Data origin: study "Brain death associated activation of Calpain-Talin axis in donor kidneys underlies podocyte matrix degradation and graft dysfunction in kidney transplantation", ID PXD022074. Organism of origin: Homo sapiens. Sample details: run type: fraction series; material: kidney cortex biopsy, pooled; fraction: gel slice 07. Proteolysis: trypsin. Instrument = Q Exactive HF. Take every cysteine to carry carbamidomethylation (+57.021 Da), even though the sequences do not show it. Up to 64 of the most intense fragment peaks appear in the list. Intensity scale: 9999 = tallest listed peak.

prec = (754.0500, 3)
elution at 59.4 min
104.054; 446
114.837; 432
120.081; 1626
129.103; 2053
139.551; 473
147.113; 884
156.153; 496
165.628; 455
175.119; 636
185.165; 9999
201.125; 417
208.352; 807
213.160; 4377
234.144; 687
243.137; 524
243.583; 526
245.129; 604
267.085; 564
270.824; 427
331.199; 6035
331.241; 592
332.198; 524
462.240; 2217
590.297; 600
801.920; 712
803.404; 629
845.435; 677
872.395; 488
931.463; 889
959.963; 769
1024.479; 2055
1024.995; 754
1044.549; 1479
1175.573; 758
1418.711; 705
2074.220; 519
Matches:
1. VLEDNSALDKMLQNVQMPSK: 0.99
Mods: none
Calculated monoisotopic mass: 2259.1239 Da
Explained intensity: 76%
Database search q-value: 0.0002
Stretches of unproven order: V1-L2, D4-N5, A7-L8, D9-M11, N14-V15
Annotated peaks:
m/z 104.054: M immonium
m/z 129.103: y1-H2O
m/z 147.113: y1
m/z 185.165: a2
m/z 213.160: b2
m/z 234.144: y2
m/z 245.129: int(ML)
m/z 331.199: y3
m/z 462.240: y4
m/z 590.297: y5
m/z 801.920: y14^2
m/z 803.404: y7
m/z 845.435: y15^2
m/z 931.463: y8
m/z 959.963: y17^2
m/z 1024.479: y18^2
m/z 1044.549: y9
m/z 1418.711: y12